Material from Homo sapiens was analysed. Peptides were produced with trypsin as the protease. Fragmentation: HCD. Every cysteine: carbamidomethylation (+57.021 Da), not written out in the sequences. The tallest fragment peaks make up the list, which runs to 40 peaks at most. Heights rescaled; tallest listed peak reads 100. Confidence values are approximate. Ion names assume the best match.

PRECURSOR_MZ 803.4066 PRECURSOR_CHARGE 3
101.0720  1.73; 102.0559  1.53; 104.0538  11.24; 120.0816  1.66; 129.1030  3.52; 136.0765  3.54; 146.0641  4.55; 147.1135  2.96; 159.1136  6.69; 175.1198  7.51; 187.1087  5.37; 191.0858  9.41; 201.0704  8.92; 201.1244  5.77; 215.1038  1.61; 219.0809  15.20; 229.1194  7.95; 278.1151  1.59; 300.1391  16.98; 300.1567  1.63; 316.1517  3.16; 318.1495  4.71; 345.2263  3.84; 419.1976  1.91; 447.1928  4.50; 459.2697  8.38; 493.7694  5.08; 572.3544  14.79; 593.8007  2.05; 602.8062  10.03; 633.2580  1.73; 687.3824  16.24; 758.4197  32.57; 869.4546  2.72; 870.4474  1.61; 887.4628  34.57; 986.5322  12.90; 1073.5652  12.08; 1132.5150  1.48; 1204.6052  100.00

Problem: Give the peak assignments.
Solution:
- y1, 175.1198
- y3, 345.2263
- y4, 459.2697
- y5, 572.3544
- y6, 687.3824
- y7, 758.4197
- y8, 887.4628
- y9, 986.5322
- y9^2+, 493.7694
- y10, 1073.5652
- y11, 1204.6052
- y11^2+, 602.8062
- y8-18, 869.4546
- y11-18^2+, 593.8007
- int. SV-28, 159.1136
- int. SV, 187.1087
- int. MS-28, 191.0858
- int. MS-18, 201.0704
- int. VE-28, 201.1244
- int. MS, 219.0809
- int. VE, 229.1194
- int. MSV-18, 300.1391
- int. VEA, 300.1567
- int. SVE, 316.1517
- int. MSV, 318.1495
- int. MSVE, 447.1928
- Q immonium, 101.0720
- E immonium, 102.0559
- M immonium, 104.0538
- F immonium, 120.0816

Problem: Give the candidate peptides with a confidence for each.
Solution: TKFETEQALRMSVEADINGLR (probable, 90%)

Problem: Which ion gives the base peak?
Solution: Peak at m/z 1204.6052, assigned y11: the last 11 residues (MSVEADINGLR), charge 1+.

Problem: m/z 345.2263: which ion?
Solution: The peak at m/z 345.2263 is the ion y3, which here means the last 3 residues (GLR), charge 1+.

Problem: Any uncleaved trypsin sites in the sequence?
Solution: It contains 2, located after K2 and R10.

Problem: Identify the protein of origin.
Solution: Keratin, type I cytoskeletal 19 (KRT19, P08727), residues 167 to 187.